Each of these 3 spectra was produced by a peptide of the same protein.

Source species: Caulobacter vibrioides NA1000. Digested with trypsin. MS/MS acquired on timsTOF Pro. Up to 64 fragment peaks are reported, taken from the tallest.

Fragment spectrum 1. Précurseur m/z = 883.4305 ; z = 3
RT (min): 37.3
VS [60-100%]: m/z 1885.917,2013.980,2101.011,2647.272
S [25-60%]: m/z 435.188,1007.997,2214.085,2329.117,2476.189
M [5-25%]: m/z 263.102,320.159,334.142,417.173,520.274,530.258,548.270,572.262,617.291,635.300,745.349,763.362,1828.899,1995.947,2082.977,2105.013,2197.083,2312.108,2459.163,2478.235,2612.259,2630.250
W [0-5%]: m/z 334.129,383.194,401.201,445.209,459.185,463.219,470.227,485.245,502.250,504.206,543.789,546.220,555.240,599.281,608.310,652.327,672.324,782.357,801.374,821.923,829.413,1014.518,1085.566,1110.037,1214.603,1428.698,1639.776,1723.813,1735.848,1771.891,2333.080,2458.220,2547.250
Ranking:
1) TAFDLSQGGESELVEAGKGEYYAVK: 0.99
Ion assignments: int(FD) at 263.102; b3 at 320.159; int(AFD) at 334.142; b4-H2O at 417.173; b4 at 435.188; int(FDLS) at 463.219; a5 at 520.274; b5-H2O at 530.258; b5 at 548.270; b6-H2O at 617.291; b6 at 635.300; b7-H2O at 745.349; b7 at 763.362; y15^2+ at 821.923; y7 at 829.413; y9 at 1014.518; y10 at 1085.566; y11 at 1214.603; y16 at 1771.891; y17 at 1828.899; y18 at 1885.917; y19-H2O at 1995.947; y19 at 2013.980; y20-H2O at 2082.977; y20 at 2101.011; y21-NH3 at 2197.083; y21 at 2214.085; y22-NH3 at 2312.108; y22 at 2329.117; y23-NH3 at 2459.163; y23 at 2476.189; y24 at 2547.250

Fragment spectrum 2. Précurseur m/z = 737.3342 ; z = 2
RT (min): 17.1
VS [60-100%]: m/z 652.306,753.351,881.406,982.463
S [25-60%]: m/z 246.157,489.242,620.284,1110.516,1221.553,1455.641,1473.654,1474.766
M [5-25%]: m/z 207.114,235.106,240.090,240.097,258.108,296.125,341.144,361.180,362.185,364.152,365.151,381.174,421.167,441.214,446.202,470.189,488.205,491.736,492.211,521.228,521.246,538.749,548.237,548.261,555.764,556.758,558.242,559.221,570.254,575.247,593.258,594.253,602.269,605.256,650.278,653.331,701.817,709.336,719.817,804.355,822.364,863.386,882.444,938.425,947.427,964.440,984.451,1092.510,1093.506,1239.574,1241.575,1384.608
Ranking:
1) AYEQTQTYQDAR: 0.99
Ion assignments: a2 at 207.114; b2 at 235.106; int(EQ-H2O) at 240.097; y2 at 246.157; int(EQ) at 258.108; y3 at 361.180; b3 at 364.152; y7^2+ at 441.214; y4 at 489.242; y8^2+ at 491.736; b4 at 492.211; y9^2+ at 555.764; b5-H2O at 575.247; b5 at 593.258; y10^2+ at 620.284; y5 at 652.306; y11^2+ at 701.817; y6 at 753.351; b7-H2O at 804.355; b7 at 822.364; y7 at 881.406; y8-H2O at 964.440; y8 at 982.463; y9-H2O at 1092.510; y9-NH3 at 1093.506; y9 at 1110.516; y10-H2O at 1221.553; y10 at 1239.574; y11-H2O at 1384.608; p at 1473.654

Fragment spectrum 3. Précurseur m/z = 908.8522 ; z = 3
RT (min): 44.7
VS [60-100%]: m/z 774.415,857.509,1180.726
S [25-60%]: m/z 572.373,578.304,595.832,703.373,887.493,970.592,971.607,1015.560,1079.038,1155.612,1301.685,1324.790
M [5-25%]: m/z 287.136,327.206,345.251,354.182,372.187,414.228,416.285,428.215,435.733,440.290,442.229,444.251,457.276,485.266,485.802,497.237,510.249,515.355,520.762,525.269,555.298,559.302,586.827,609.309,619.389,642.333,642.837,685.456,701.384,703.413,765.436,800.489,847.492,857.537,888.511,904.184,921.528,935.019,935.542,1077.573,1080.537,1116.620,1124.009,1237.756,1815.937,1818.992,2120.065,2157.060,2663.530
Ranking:
1) KVADAAFALQTGQVSGPIIGDLGVAVVK: 0.99
Ion assignments: int(QTG) at 287.136; y3 at 345.251; int(GQVS) at 372.187; b4 at 414.228; y4 at 416.285; b9-NH3^2+ at 435.733; b9^2+ at 444.251; a5 at 457.276; b5 at 485.266; y10^2+ at 485.802; y5 at 515.355; y6 at 572.373; b12-H2O^2+ at 578.304; y13^2+ at 619.389; b13-H2O^2+ at 642.333; b13-NH3^2+ at 642.837; y7 at 685.456; b7 at 703.373; y15-H2O^2+ at 703.413; b8 at 774.415; y8 at 800.489; y9 at 857.509; b9 at 887.493; y10 at 970.592; b10 at 1015.560; b11 at 1116.620; b12-H2O at 1155.612; y12 at 1180.726; y13 at 1237.756; b13 at 1301.685; y14 at 1324.790

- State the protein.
  Parvulin-like PPIase (CCNA_01971, A0A0H3C975).

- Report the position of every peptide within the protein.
  KVADAAFALQTGQVSGPIIGDLGVAVVK (329-356), AYEQTQTYQDAR (388-399), TAFDLSQGGESELVEAGKGEYYAVK (444-468).

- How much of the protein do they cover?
  The coverage comes to 65 of 654 residues, or 10%.